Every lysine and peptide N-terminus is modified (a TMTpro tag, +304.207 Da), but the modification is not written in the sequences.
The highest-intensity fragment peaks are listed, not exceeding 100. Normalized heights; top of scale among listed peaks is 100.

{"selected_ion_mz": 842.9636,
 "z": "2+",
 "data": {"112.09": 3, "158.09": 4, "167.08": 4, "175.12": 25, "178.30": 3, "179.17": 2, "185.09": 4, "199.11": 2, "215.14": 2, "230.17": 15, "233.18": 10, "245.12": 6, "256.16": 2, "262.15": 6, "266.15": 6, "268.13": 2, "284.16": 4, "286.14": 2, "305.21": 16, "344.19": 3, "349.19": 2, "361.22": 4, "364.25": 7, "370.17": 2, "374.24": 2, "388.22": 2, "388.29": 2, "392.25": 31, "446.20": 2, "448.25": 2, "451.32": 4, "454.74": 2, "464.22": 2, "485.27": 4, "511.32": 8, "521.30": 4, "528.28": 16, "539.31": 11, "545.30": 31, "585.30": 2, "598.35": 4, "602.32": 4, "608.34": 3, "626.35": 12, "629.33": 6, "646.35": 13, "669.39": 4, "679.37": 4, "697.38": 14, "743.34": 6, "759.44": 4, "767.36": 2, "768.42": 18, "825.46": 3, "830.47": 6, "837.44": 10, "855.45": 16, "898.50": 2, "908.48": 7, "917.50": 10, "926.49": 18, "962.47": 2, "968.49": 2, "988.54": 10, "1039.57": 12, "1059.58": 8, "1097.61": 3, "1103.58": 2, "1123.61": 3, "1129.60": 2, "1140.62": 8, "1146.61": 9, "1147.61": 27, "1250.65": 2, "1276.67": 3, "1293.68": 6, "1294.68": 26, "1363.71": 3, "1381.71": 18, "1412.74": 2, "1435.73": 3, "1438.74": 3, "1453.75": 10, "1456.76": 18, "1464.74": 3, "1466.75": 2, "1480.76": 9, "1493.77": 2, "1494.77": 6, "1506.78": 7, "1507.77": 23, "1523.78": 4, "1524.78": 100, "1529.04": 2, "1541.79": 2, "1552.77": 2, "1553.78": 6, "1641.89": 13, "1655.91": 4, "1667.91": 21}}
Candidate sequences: {"SFSAASAITPSVSR": "very high"}
Formula: C67[13C]7H122N18[15N]2O24
Theoretical neutral mass: 1683.9116 Da
Cleavages seen: 13 of 13
Protein's organism: Mus musculus
Peaks accounted for: 112.09 is R-NH3 immonium | 158.09 is y1-NH3 | 167.08 is internal PS-H2O | 175.12 is y1 | 185.09 is internal PS | 199.11 is internal TP | 215.14 is internal IT | 245.12 is y2-NH3 | 262.15 is y2 | 266.15 is internal PSV-H2O | 268.13 is internal TPS-H2O | 284.16 is internal PSV | 286.14 is internal TPS | 305.21 is cleaved tag | 344.19 is y3-NH3 | 361.22 is y3 | 364.25 is a1 | 392.25 is b1 | 448.25 is y4 | 511.32 is a2 | 521.30 is b2-H2O | 528.28 is y5-NH3 | 539.31 is b2 | 545.30 is y5 | 598.35 is a3 | 608.34 is b3-H2O | 626.35 is b3 | 646.35 is y6 | 669.39 is a4 | 679.37 is b4-H2O | 697.38 is b4 | 759.44 is y7 | 768.42 is b5 | 830.47 is y8 | 837.44 is b6-H2O | 855.45 is b6 | 898.50 is a7 | 908.48 is b7-H2O | 917.50 is y9 | 926.49 is b7 | 988.54 is y10 | 1039.57 is b8 | 1059.58 is y11 | 1140.62 is b9 | 1146.61 is y12 | 1293.68 is y13

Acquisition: Species sampled: Mus musculus. Experimental condition: strain: C57BL/6J; genotype: wild type; mixed in run: ages 6, 15, 24 and 30 months. Digested with trypsin. Instrument: Orbitrap Fusion Lumos.